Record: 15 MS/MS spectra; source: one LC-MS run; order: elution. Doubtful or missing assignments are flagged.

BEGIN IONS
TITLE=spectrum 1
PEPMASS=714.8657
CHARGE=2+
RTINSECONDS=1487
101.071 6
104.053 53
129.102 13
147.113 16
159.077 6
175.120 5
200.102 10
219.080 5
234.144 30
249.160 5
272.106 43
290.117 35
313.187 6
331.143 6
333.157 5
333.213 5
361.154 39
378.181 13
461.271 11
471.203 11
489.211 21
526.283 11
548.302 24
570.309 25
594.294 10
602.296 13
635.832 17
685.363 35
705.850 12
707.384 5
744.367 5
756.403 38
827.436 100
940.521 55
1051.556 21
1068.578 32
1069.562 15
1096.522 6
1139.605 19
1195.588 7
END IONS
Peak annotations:
* 147.113 = y_1
* 234.144 = y_2
* 333.213 = y_3
* 461.271 = y_4
* 548.302 = y_5
* 685.363 = y_6
* 756.403 = y_7
* 827.436 = y_8
* 940.521 = y_9
* 1068.578 = y_10
* 1139.605 = y_11
* 570.309 = y_11++
* 635.832 = y_12++
* 159.077 = b_2
* 290.117 = b_3
* 361.154 = b_4
* 489.211 = b_5
* 602.296 = b_6
* 744.367 = b_8
* 1096.522 = b_11
* 1195.588 = b_12
* 129.102 = y_1-H2O
* 1051.556 = y_10-NH3
* 526.283 = y_10-NH3++
* 272.106 = b_3-H2O
* 471.203 = b_5-H2O
* 333.157 = a_4
* 200.102 = int(AQ)
* 219.080 = int(SM)
* 313.187 = int(AQI)
* 331.143 = int(MAQ)
* 101.071 = immonium Q
* 104.053 = immonium M
Candidate sequences:
- ASMAQIAAHSQVSK - secure, 99%
Mods: none; Theoretical neutral mass: 1427.7191 Da; Protein's organism: Paracoccus denitrificans; Order taken from the database: A1-S2

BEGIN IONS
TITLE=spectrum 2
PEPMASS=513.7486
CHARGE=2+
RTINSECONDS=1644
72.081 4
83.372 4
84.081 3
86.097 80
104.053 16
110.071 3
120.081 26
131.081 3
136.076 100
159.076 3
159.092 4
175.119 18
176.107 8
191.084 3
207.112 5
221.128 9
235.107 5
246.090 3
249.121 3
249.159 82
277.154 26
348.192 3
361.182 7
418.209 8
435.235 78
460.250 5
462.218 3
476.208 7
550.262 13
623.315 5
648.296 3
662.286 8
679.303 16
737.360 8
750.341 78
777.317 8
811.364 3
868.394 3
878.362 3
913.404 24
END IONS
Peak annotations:
* 175.119 = y_1
* 435.235 = y_3
* 550.262 = y_4
* 679.303 = y_5
* 750.341 = y_6
* 913.404 = y_7
* 277.154 = b_2
* 348.192 = b_3
* 418.209 = y_3-NH3
* 249.159 = a_2
* 207.112 = int(YA-CO)
* 235.107 = int(YA)
* 86.097 = immonium L/I
* 136.076 = immonium Y
Candidate sequences:
- LYAEDPYR - secure, 99%
Mods: none; Theoretical neutral mass: 1025.4818 Da; Protein's organism: Paracoccus denitrificans; Order taken from the database: P6-Y7

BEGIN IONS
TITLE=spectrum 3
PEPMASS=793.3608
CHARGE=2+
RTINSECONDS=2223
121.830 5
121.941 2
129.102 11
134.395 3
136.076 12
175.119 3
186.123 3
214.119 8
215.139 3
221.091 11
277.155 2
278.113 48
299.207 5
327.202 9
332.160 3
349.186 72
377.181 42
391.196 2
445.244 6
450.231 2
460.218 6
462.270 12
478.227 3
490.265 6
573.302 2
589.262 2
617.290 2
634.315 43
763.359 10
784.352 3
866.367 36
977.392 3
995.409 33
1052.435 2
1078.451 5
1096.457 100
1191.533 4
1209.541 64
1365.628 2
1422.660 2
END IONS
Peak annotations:
* 175.119 = y_1
* 349.186 = y_3
* 450.231 = y_4
* 634.315 = y_6
* 763.359 = y_7
* 866.367 = y_8
* 995.409 = y_9
* 1096.457 = y_10
* 1209.541 = y_11
* 1365.628 = y_13
* 1422.660 = y_14
* 221.091 = b_2
* 278.113 = b_3
* 377.181 = b_4
* 490.265 = b_5
* 332.160 = y_3-NH3
* 617.290 = y_6-NH3
* 977.392 = y_9-H2O
* 1078.451 = y_10-H2O
* 1191.533 = y_11-H2O
* 573.302 = b_6-H2O
* 462.270 = a_5
* 784.352 = prec-H2O++
* 214.119 = int(GGV)
* 215.139 = int(IT)
* 327.202 = int(GGVI)
* 136.076 = immonium Y
Candidate sequences:
- YGGVITECEPSTSSR - probable, 90%
Protein's organism: Paracoccus denitrificans

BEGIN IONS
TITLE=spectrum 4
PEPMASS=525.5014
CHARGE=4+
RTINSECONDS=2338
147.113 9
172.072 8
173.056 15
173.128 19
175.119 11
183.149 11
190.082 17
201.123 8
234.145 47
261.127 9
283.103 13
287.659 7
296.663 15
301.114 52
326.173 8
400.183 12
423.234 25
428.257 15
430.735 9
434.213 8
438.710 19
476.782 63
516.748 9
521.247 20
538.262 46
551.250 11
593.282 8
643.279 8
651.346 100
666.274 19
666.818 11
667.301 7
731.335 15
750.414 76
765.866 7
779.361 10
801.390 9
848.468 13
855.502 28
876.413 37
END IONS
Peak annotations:
* 147.113 = y_1
* 234.145 = y_2
* 551.250 = y_5
* 666.274 = y_6
* 779.361 = y_7
* 876.413 = y_8
* 438.710 = y_8++
* 593.282 = y_11++
* 666.818 = y_12++
* 731.335 = y_13++
* 434.213 = b_4-H2O
* 261.127 = b_5-H2O++
* 765.866 = b_14-H2O++
* 801.390 = b_15-H2O++
* 521.247 = prec-NH3++++
* 326.173 = int(PLD)
* 643.279 = int(PLDAMD)
Candidate sequences:
- EKGHSVEFTAHPLDAMDSK - secure, 99%
Mods: none; Theoretical neutral mass: 2097.9790 Da; Protein's organism: Paracoccus denitrificans; Order taken from the database: E1-V6, T9-H11, A15-D17

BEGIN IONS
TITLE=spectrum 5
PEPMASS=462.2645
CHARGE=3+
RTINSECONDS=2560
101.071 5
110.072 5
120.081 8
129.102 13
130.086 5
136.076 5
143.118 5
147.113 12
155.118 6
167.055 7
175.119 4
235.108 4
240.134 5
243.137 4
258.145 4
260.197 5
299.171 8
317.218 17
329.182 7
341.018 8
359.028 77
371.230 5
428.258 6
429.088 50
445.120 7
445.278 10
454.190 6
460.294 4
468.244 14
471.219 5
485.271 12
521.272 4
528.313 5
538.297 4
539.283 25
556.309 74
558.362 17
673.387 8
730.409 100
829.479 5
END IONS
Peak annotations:
* 147.113 = y_1
* 260.197 = y_2
* 317.218 = y_3
* 445.278 = y_4
* 558.362 = y_5
* 673.387 = y_6
* 730.409 = y_7
* 829.479 = y_8
* 258.145 = b_2
* 371.230 = b_3
* 485.271 = b_4
* 243.137 = b_4++
* 556.309 = b_5
* 129.102 = y_1-H2O
* 130.086 = y_1-NH3
* 240.134 = b_2-H2O
* 468.244 = b_4-NH3
* 538.297 = b_5-H2O
* 539.283 = b_5-NH3
* 528.313 = a_5
* 299.171 = int(INA)
* 101.071 = immonium Q
Candidate sequences:
- KEINAVGDLQGLK - secure, 99%
Mods: none; Theoretical neutral mass: 1383.7722 Da; Protein's organism: Paracoccus denitrificans; Order taken from the database: K1-E2

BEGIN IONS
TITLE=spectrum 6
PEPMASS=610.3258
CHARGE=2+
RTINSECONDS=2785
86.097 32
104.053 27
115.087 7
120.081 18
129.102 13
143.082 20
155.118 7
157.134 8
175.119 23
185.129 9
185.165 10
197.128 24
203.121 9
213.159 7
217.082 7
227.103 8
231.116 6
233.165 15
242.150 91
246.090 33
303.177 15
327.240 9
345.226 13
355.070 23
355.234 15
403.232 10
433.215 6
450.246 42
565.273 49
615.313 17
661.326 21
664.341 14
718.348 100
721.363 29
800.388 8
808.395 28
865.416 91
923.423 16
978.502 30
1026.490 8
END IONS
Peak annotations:
* 175.119 = y_1
* 345.226 = y_3
* 661.326 = y_7
* 718.348 = y_8
* 865.416 = y_9
* 433.215 = y_9++
* 978.502 = y_10
* 143.082 = b_2
* 242.150 = b_3
* 355.234 = b_4
* 115.087 = a_2
* 327.240 = a_4
* 185.165 = int(VL-CO)
* 213.159 = int(VL)
* 86.097 = immonium L/I
* 120.081 = immonium F
Candidate sequences:
- AAVLFGGGSDAVR - secure, 99%
Mods: none; Theoretical neutral mass: 1218.6357 Da; Protein's organism: Paracoccus denitrificans; Order taken from the database: G7-D10, A11-V12
Another precursor seems to contribute: MNIDASSSTDSGVDFGAR (3+), giving b_2 246.090, y_3 303.177, y_4 450.246, y_5 565.273, y_6 664.341, y_7 721.363, y_8 808.395, y_9 923.423

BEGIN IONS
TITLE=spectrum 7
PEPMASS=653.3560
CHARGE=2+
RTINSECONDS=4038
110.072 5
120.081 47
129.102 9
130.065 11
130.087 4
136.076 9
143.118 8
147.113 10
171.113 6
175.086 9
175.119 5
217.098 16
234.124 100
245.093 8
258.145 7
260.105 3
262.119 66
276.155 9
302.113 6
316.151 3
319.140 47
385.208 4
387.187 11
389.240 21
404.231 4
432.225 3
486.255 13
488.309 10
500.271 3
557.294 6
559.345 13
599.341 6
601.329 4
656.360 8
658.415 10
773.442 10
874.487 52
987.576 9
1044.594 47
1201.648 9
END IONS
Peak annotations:
* 147.113 = y_1
* 276.155 = y_2
* 389.240 = y_3
* 488.309 = y_4
* 559.345 = y_5
* 658.415 = y_6
* 773.442 = y_7
* 874.487 = y_8
* 987.576 = y_9
* 1044.594 = y_10
* 262.119 = b_2
* 319.140 = b_3
* 432.225 = b_4
* 129.102 = y_1-H2O
* 130.087 = y_1-NH3
* 258.145 = y_2-H2O
* 245.093 = b_2-NH3
* 302.113 = b_3-NH3
* 234.124 = a_2
* 404.231 = a_4
* 143.118 = int(GI-CO)
* 171.113 = int(GI)
* 316.151 = int(TDV)
* 385.208 = int(DVAV)
* 387.187 = int(GITD)
* 120.081 = immonium F
Candidate sequences:
- NFGITDVAVIEK - secure, 99%
Mods: none; Theoretical neutral mass: 1304.6976 Da; Protein's organism: Paracoccus denitrificans; Order taken from the database: N1-F2

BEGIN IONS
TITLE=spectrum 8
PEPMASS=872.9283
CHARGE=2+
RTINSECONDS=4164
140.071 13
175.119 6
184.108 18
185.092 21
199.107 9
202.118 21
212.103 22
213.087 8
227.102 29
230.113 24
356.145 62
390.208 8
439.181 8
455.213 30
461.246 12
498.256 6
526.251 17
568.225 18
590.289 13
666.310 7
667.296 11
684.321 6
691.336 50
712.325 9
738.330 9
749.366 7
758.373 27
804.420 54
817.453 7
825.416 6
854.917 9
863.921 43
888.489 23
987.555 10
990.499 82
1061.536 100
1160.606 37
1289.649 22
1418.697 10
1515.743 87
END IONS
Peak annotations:
* 175.119 = y_1
* 390.208 = y_4
* 461.246 = y_5
* 590.289 = y_6
* 691.336 = y_7
* 804.420 = y_8
* 990.499 = y_9
* 1061.536 = y_10
* 1160.606 = y_11
* 1289.649 = y_12
* 1418.697 = y_13
* 1515.743 = y_14
* 758.373 = y_14++
* 230.113 = b_2
* 684.321 = b_6
* 749.366 = y_14-H2O++
* 212.103 = b_2-H2O
* 213.087 = b_2-NH3
* 439.181 = b_4-NH3
* 568.225 = b_5-NH3
* 666.310 = b_6-H2O
* 667.296 = b_6-NH3
* 738.330 = b_7-NH3
* 202.118 = a_2
* 863.921 = prec-H2O++
* 199.107 = int(TP)
* 227.102 = int(PE)
* 356.145 = int(PEE)
* 455.213 = int(PEEV)
* 526.251 = int(PEEVA)
* 712.325 = int(PEEVAW)
Candidate sequences:
- QTPEEVAWLTEASGAR - secure, 99%
Mods: none; Theoretical neutral mass: 1743.8428 Da; Protein's organism: Paracoccus denitrificans; Order taken from the database: Q1-T2, S13-A15

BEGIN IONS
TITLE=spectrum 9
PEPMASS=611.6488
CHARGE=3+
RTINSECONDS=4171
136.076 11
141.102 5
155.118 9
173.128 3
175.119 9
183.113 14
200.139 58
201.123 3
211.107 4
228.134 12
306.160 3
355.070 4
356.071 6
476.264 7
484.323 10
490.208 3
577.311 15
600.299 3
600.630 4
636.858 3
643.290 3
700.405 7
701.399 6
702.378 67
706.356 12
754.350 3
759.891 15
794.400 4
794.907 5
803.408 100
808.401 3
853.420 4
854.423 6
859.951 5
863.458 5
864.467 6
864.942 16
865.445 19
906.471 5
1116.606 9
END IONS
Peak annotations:
* 175.119 = y_1
* 306.160 = y_2
* 476.264 = y_4
* 577.311 = y_5
* 706.356 = y_6
* 906.471 = y_8
* 1116.606 = y_10
* 636.858 = y_11++
* 702.378 = y_12++
* 759.891 = y_13++
* 803.408 = y_14++
* 859.951 = y_15++
* 228.134 = b_2
* 794.400 = y_14-H2O++
* 211.107 = b_2-NH3
* 200.139 = a_2
* 173.128 = int(LS-CO)
* 183.113 = int(LS-H2O)
* 201.123 = int(LS)
* 490.208 = int(SDMR)
* 794.907 = y_14-H2O++ isotope
Candidate sequences:
- NLSDMRPISIETGIMR - secure, 99%
Mods: none; Theoretical neutral mass: 1831.9284 Da; Protein's organism: Paracoccus denitrificans; Order taken from the database: P7-I8, S9-I10, G13-I14
Another precursor seems to contribute: TEWHTVVIYSEPLVR (3+), giving y_4 484.323, b_6 754.350, b_7 853.420, y_7 863.458

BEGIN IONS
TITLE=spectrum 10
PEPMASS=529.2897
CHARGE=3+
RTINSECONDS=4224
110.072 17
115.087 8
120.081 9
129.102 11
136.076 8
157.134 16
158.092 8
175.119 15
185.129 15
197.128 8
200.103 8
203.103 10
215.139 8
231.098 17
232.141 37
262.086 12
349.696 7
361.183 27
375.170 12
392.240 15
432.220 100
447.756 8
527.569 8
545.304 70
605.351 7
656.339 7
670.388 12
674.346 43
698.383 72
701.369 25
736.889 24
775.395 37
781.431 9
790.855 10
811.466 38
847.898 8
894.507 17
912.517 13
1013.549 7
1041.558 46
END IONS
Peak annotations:
* 175.119 = y_1
* 545.304 = y_4
* 1041.558 = b_12
* 158.092 = y_1-NH3
Candidate sequences:
- GATLIGDGATALEQIR - uncertain, 60%

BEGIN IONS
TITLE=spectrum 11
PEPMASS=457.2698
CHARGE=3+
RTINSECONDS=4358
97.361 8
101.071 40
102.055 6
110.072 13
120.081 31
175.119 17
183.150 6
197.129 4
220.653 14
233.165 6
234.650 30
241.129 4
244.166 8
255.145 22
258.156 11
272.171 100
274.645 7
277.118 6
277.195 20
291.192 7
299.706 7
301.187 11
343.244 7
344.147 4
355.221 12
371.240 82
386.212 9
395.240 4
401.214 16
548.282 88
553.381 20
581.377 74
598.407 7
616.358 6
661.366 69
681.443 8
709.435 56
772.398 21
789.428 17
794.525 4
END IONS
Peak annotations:
* 175.119 = y_1
* 272.171 = y_2
* 401.214 = y_3
* 548.282 = y_4
* 274.645 = y_4++
* 661.366 = y_5
* 789.428 = y_6
* 258.156 = b_2
* 371.240 = b_3
* 234.650 = b_4++
* 581.377 = b_5
* 291.192 = b_5++
* 709.435 = b_6
* 355.221 = b_6++
* 255.145 = y_2-NH3
* 772.398 = y_6-NH3
* 386.212 = y_6-H2O++
* 241.129 = b_2-NH3
* 343.244 = a_3
* 553.381 = a_5
* 681.443 = a_6
* 277.118 = int(FE)
* 101.071 = immonium Q
* 102.055 = immonium E
* 120.081 = immonium F
Candidate sequences:
- TRLPLQIFEPR - secure, 99%
Mods: none; Theoretical neutral mass: 1368.7878 Da; Protein's organism: Paracoccus denitrificans; Order taken from the database: T1-R2

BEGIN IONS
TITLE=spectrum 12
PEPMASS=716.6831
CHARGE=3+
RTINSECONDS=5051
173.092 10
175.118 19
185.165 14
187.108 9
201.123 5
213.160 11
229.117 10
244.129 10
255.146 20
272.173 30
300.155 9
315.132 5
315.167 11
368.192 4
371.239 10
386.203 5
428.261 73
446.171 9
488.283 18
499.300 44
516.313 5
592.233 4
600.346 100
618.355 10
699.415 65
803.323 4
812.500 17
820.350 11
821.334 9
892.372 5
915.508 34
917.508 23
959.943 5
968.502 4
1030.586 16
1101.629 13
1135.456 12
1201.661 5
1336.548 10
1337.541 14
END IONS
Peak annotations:
* 175.118 = y_1
* 272.173 = y_2
* 371.239 = y_3
* 428.261 = y_4
* 499.300 = y_5
* 600.346 = y_6
* 699.415 = y_7
* 812.500 = y_8
* 915.508 = y_9
* 592.233 = b_6
* 820.350 = b_8
* 1336.548 = b_14
* 255.146 = y_2-NH3
* 803.323 = b_8-NH3
* 173.092 = int(TA)
* 185.165 = int(IV-CO)
* 201.123 = int(VT)
* 213.160 = int(IV)
* 229.117 = int(DI)
* 300.155 = int(ADI)
* 315.132 = int(AGAD)
* 1337.541 = b_14 isotope
Candidate sequences:
- GANDYADIAGADVCIVTAGVPR - probable, 90%
Protein's organism: Paracoccus denitrificans

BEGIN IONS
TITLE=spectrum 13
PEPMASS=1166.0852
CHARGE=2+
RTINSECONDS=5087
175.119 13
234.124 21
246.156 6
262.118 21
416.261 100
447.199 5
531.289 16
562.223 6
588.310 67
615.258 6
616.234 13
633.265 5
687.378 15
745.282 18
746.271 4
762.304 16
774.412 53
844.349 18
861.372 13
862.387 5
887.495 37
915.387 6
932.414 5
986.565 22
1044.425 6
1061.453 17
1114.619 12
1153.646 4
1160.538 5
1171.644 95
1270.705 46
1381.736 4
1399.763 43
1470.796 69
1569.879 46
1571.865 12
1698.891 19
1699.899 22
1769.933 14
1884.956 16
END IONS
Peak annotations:
* 175.119 = y_1
* 246.156 = y_2
* 416.261 = y_4
* 531.289 = y_5
* 588.310 = y_6
* 687.378 = y_7
* 774.412 = y_8
* 887.495 = y_9
* 986.565 = y_10
* 1114.619 = y_11
* 1171.644 = y_12
* 1270.705 = y_13
* 1399.763 = y_14
* 1470.796 = y_15
* 1569.879 = y_16
* 1698.891 = y_17
* 1769.933 = y_18
* 1884.956 = y_19
* 262.118 = b_2
* 447.199 = b_4
* 562.223 = b_5
* 633.265 = b_6
* 762.304 = b_7
* 861.372 = b_8
* 932.414 = b_9
* 1061.453 = b_10
* 1153.646 = y_12-H2O
* 1381.736 = y_14-H2O
* 615.258 = b_6-H2O
* 616.234 = b_6-NH3
* 745.282 = b_7-NH3
* 844.349 = b_8-NH3
* 915.387 = b_9-NH3
* 1044.425 = b_10-NH3
* 234.124 = a_2
* 1699.899 = y_17 isotope
Candidate sequences:
- NFGQDAEVAEVGQVLSVGDGIAR - secure, 99%
Mods: none; Theoretical neutral mass: 2330.1503 Da; Protein's organism: Paracoccus denitrificans; Order taken from the database: N1-F2, G3-Q4, G20-I21

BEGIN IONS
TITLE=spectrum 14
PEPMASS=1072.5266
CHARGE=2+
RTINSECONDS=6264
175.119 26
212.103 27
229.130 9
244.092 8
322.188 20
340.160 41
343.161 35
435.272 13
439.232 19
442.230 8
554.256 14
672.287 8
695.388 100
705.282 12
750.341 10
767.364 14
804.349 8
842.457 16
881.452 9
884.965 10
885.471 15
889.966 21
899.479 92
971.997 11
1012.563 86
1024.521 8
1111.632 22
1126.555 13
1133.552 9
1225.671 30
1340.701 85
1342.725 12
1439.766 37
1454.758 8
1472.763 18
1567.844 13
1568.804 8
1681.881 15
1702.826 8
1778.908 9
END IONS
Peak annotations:
* 175.119 = y_1
* 322.188 = y_2
* 435.272 = y_3
* 695.388 = y_5
* 842.457 = y_6
* 899.479 = y_7
* 1012.563 = y_8
* 1111.632 = y_9
* 1225.671 = y_10
* 705.282 = b_6
* 804.349 = b_7
* 212.103 = int(PN)
* 340.160 = int(PNQ)
* 439.232 = int(PNQV)
Candidate sequences:
- SDYPNQVNNVLGFPYLFR isolated at M+1 - probable, 90%
Mods: none; Theoretical neutral mass: 2142.0534 Da; Order taken from the database: S1-Q6, P14-Y15

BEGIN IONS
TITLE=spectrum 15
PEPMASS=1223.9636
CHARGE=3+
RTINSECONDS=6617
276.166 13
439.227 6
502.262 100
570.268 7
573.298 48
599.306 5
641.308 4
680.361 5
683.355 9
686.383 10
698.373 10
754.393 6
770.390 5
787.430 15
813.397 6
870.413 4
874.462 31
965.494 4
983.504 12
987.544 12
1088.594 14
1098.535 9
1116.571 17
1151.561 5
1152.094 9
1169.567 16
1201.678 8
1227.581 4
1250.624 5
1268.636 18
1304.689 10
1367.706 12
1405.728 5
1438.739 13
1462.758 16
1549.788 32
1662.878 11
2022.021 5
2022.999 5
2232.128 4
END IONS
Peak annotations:
* 276.166 = y_2
* 502.262 = y_4
* 573.298 = y_5
* 686.383 = y_6
* 787.430 = y_7
* 874.462 = y_8
* 987.544 = y_9
* 1088.594 = y_10
* 1201.678 = y_11
* 1304.689 = y_12
* 1405.728 = y_13
* 1462.758 = y_14
* 1549.788 = y_15
* 1662.878 = y_16
* 2232.128 = y_23
* 1116.571 = y_23++
* 1152.094 = y_24++
* 599.306 = b_5
* 698.373 = b_6
* 813.397 = b_7
* 870.413 = b_8
* 983.504 = b_9
* 1098.535 = b_10
* 1169.567 = b_11
* 1268.636 = b_12
* 1367.706 = b_13
* 1438.739 = b_14
* 680.361 = b_6-H2O
* 965.494 = b_9-H2O
* 1151.561 = b_11-H2O
* 1250.624 = b_12-H2O
* 439.227 = int(PIGGGG)
Candidate sequences:
- ELVEQVDGLDAVVAPIGGGGMISGTCLTLSTLAPETR - probable, 90%
Protein's organism: Paracoccus denitrificans

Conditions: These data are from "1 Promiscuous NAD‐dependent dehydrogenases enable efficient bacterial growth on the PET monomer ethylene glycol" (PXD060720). The sample analysed here came from Paracoccus denitrificans SD1. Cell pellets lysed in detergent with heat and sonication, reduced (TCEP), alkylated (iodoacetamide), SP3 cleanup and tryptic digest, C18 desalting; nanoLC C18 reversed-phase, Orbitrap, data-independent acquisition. Sample details: material: cells. Digestion protease: trypsin. The instrument was Orbitrap Exploris 480, and the fragmentation method was HCD.